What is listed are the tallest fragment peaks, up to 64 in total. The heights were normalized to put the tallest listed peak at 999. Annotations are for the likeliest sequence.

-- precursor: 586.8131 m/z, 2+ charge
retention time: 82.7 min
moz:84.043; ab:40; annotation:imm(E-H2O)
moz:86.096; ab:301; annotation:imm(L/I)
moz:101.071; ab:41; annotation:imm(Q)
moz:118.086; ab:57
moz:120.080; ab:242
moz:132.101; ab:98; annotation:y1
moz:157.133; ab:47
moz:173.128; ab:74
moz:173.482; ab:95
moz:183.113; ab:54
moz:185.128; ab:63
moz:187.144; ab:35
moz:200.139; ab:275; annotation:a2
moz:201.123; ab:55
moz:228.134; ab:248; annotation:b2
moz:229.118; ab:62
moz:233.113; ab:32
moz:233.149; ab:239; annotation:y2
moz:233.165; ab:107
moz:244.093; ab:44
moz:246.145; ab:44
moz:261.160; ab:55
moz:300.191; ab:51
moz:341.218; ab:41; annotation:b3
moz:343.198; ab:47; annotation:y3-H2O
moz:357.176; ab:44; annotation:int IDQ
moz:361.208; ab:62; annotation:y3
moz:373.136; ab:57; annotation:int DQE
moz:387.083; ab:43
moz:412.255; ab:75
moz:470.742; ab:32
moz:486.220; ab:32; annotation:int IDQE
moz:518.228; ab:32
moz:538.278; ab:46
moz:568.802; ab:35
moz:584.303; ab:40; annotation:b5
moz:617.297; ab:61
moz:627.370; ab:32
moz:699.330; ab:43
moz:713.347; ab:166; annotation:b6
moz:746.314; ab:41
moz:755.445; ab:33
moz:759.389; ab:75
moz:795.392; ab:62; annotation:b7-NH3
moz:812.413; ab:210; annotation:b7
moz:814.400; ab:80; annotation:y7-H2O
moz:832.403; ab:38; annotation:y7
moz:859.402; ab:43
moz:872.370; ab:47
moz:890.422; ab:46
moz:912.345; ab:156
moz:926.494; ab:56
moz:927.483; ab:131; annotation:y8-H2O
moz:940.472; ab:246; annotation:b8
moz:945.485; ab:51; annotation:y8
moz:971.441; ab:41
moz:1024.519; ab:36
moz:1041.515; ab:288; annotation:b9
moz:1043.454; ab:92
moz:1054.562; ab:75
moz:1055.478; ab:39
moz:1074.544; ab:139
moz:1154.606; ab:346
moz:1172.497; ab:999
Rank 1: NIIDQEVQTL (99%)
Formula: C50H85N13O19
Calculated monoisotopic mass: 1171.6085 Da
Intensity explained: 43%

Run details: Material from Homo sapiens was analysed. No enzymatic digestion preceded the measurement of these peptides. Tandem mass spectra were obtained on Orbitrap Fusion.